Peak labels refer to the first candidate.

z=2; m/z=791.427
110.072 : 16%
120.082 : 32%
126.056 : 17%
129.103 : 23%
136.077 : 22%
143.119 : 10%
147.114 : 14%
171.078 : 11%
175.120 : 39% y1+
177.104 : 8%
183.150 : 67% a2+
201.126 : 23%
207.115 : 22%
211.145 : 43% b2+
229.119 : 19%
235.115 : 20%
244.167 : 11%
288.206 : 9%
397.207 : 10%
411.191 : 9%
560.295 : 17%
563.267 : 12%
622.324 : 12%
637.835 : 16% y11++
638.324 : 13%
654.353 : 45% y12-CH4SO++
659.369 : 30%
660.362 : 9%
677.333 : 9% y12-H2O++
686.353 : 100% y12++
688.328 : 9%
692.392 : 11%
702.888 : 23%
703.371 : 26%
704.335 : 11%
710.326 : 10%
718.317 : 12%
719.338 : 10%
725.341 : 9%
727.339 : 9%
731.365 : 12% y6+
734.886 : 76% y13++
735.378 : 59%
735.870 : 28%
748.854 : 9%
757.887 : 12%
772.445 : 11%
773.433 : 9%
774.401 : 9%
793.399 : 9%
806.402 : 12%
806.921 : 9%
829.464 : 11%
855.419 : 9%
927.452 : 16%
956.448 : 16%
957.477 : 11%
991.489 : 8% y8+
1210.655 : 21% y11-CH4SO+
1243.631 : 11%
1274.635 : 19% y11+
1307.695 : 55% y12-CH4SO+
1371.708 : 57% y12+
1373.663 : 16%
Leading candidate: LPPPSVM(+15.99)IEEINAR
ID confidence: 0.90
Modified residues: oxidation on M7
Elemental formula: C69H116N18O22S
Calculated monoisotopic mass: 1580.8232 Da
Share of listed intensity explained: 43%
Cleavages seen: 6 of 13
Source protein: Flavin-containing monooxygenase 1 (FMO1, Q01740)
Position in protein: 399-412
Taxon: Homo sapiens
Neutral mass: 1580.839 Da
Order not fixed by the main ion series: P4-V6, M7-I8, E9-A13
Further peaks fit a co-eluting peptide: DLAPPSEPSESFQEHTVDGENQIVFTHR [z=4] - b2+ 229.119, b4+ 397.207, y4+ 560.295, y5+ 659.369, y6+ 772.445

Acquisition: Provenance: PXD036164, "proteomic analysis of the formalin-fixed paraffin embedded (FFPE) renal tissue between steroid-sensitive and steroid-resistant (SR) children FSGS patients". Sample source (organism): Homo sapiens. Recorded for this sample: material: kidney biopsy, formalin-fixed paraffin-embedded; clinical group: focal segmental glomerulosclerosis (children). The proteins were cleaved with trypsin. Note that the data were acquired on Q Exactive HF with HCD fragmentation.